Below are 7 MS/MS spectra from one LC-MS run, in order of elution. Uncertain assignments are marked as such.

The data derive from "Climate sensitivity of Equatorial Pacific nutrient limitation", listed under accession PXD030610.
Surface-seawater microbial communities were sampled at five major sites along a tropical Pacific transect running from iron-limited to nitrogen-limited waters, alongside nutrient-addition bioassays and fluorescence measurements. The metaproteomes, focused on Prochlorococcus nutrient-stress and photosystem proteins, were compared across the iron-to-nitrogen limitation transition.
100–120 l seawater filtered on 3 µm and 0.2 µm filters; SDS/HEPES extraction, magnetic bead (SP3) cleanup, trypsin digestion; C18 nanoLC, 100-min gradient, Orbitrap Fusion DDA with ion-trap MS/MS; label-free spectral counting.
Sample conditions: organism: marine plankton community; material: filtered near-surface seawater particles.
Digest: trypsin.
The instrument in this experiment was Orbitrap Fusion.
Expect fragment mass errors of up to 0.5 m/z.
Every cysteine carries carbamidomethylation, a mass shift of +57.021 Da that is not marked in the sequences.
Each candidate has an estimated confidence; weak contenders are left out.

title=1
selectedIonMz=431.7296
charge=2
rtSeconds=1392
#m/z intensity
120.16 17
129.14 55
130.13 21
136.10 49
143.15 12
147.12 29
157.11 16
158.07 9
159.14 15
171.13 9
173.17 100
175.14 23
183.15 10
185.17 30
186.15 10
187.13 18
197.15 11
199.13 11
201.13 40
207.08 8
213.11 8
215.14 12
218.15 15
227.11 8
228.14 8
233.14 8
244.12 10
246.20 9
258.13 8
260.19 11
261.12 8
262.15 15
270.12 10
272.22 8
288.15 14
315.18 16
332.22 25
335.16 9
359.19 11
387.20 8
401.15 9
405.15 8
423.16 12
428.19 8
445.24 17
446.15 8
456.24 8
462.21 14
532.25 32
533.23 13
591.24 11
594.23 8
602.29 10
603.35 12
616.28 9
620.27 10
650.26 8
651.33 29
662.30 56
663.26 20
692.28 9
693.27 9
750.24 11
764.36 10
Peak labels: none
Proposed sequence: no peptide assigned
Observed mass: 861.445 Da

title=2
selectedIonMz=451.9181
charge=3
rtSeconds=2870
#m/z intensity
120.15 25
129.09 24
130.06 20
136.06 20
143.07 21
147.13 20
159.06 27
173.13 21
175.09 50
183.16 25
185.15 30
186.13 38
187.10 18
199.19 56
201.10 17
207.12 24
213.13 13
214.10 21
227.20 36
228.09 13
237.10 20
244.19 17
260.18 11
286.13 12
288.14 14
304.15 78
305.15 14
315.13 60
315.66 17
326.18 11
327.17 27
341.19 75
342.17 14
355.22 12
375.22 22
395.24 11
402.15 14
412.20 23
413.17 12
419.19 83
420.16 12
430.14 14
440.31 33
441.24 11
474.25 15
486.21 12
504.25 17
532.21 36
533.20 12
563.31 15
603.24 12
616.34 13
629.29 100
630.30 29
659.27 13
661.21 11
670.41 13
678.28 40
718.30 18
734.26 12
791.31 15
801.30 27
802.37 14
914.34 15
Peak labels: none
Proposed sequence: unidentified
Observed mass: 1352.732 Da

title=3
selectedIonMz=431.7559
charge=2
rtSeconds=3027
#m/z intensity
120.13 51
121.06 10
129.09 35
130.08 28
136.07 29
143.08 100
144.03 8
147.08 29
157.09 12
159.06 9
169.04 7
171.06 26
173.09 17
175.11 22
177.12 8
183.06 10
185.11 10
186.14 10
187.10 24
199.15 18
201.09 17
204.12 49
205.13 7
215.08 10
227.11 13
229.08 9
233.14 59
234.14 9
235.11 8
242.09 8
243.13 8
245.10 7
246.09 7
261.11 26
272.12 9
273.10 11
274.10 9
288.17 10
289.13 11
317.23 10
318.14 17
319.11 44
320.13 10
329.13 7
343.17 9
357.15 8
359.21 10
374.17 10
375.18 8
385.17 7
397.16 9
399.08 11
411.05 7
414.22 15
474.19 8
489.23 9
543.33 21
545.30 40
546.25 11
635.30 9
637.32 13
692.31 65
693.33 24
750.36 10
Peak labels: none
Proposed sequence: not identified
Observed mass: 861.497 Da

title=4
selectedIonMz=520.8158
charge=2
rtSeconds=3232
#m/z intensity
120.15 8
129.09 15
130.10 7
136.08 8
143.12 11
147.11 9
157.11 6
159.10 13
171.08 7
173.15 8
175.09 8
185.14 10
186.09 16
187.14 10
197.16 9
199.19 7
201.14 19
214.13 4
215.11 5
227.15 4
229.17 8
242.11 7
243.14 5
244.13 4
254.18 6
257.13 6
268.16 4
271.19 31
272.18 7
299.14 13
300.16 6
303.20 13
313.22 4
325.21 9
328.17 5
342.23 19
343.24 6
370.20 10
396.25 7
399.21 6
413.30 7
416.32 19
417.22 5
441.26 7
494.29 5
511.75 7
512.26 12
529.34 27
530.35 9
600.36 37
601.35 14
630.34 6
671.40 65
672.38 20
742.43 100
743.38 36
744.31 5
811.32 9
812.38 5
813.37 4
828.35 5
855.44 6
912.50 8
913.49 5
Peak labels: none
Proposed sequence: no reliable match
Observed mass: 1039.617 Da

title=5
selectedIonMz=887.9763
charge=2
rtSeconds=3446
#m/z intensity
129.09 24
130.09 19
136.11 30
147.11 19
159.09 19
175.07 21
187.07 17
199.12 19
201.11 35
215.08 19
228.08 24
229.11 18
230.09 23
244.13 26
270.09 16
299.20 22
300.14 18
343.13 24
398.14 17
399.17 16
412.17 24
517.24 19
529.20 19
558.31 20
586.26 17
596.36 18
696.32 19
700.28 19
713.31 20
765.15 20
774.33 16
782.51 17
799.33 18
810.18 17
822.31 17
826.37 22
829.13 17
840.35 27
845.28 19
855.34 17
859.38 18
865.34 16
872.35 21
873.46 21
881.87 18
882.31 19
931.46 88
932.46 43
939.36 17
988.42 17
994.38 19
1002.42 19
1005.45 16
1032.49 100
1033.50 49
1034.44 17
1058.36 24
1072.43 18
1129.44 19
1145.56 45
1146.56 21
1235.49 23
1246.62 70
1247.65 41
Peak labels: none
Proposed sequence: unassigned
Observed mass: 1773.938 Da

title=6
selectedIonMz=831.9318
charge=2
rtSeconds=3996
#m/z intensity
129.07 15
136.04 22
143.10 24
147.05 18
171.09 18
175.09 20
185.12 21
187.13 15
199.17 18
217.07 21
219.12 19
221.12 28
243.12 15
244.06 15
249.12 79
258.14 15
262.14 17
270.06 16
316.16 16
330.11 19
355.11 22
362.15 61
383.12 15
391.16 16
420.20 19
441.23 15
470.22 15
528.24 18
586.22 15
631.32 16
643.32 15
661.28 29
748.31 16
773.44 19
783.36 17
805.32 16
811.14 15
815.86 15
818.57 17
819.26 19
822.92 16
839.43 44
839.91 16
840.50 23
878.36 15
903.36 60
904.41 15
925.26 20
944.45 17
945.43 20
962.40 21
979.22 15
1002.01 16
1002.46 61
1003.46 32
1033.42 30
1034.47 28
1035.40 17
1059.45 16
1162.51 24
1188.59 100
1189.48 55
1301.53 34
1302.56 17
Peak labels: none
Proposed sequence: no confident match
Observed mass: 1661.849 Da

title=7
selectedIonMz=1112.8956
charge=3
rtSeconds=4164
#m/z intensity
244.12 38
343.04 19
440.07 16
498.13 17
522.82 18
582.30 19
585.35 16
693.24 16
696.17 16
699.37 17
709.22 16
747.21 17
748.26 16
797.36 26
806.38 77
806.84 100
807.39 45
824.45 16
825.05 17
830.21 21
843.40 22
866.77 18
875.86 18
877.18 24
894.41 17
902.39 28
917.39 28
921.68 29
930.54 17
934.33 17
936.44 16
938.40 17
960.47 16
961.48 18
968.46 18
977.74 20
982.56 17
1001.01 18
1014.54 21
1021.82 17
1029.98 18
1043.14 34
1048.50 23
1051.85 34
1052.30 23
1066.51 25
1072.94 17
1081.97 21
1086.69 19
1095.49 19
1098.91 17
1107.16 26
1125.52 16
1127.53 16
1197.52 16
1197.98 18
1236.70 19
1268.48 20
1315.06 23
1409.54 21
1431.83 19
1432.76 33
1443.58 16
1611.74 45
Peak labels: none
Proposed sequence: unknown
Observed mass: 3335.665 Da